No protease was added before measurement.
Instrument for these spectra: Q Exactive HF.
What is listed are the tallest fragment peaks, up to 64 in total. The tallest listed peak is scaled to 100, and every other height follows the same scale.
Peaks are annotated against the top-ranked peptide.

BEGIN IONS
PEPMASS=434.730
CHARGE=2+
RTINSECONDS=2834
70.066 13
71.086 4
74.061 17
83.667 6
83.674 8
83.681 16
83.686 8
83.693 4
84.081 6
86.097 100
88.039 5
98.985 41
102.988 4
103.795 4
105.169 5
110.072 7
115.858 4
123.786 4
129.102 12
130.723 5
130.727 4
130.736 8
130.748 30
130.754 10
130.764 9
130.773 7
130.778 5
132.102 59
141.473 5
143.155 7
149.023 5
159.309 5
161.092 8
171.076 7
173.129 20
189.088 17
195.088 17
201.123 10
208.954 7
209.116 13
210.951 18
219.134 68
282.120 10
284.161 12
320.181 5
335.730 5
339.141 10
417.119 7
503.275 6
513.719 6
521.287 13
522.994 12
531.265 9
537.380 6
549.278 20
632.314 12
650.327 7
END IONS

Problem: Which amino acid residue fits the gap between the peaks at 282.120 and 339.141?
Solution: The residue matching the gap of 57.021 is glycine (G), residue mass 57.021.

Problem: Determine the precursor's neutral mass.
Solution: The m/z less the proton mass (1.00728), all multiplied by 2, is 867.445 Da.

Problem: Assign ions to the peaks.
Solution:
132.102,y1 +I
219.134,y2 +S
320.181,y3 +T
195.088,b2 +GH
282.120,b3 +S
339.141,b4 +G
549.278,b6 +PI
650.327,b7 +T
201.123,y2-H2O
531.265,b6-H2O
632.314,b7-H2O
521.287,a6
161.092,int(TS-CO)
171.076,int(TS-H2O)
189.088,int(TS)
70.066,Imm-P
74.061,Imm-T
86.097,Imm-L/I
110.072,Imm-H

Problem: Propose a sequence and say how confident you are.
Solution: GHSGPITSI - 0.99

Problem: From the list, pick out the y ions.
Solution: y1, y2 and y3.

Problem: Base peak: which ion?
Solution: Peak m/z 86.097 -> Imm-L/I: the immonium ion of leucine or isoleucine.

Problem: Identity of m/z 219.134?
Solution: m/z 219.134 = y2; the last 2 residues (SI), charge 1+.

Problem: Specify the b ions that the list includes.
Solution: b2, b3, b4, b6 and b7.